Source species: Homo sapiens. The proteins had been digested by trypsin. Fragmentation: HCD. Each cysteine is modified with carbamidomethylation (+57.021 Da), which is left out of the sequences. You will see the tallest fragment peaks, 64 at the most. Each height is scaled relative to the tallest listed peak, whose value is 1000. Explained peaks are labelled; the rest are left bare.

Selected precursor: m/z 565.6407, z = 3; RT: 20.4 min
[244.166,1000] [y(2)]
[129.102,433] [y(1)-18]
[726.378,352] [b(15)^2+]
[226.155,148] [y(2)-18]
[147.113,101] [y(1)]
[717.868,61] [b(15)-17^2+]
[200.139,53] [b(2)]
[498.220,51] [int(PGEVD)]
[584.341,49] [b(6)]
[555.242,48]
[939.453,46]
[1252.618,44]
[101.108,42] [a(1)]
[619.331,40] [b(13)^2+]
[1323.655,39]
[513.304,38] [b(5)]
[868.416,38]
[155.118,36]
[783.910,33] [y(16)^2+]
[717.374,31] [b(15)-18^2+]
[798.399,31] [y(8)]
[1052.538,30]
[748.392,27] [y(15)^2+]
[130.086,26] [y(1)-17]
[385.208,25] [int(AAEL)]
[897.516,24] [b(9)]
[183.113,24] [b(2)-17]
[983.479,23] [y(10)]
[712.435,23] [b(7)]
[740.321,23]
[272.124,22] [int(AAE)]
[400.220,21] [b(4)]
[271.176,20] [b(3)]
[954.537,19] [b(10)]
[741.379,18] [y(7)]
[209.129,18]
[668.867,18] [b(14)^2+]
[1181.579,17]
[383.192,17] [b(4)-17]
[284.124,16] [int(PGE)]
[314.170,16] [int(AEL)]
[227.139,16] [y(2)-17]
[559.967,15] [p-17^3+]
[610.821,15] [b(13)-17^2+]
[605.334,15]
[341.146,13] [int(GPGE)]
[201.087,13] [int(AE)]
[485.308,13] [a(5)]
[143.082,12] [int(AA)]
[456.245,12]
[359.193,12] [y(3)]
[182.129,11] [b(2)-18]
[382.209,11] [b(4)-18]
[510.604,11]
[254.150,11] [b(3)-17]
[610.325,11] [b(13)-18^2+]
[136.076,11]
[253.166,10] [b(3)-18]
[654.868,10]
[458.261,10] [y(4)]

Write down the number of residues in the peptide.
Residues: 17.

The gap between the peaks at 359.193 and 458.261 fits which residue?
Difference 99.068, in line with valine (V) (residue mass 99.068).

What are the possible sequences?
KAAELAKGQGPGEVDPK
Confidence in the match: near certain

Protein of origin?
NADH dehydrogenase [ubiquinone] 1 beta subcomplex subunit 7 (NDUFB7, P17568), residues 118 to 134.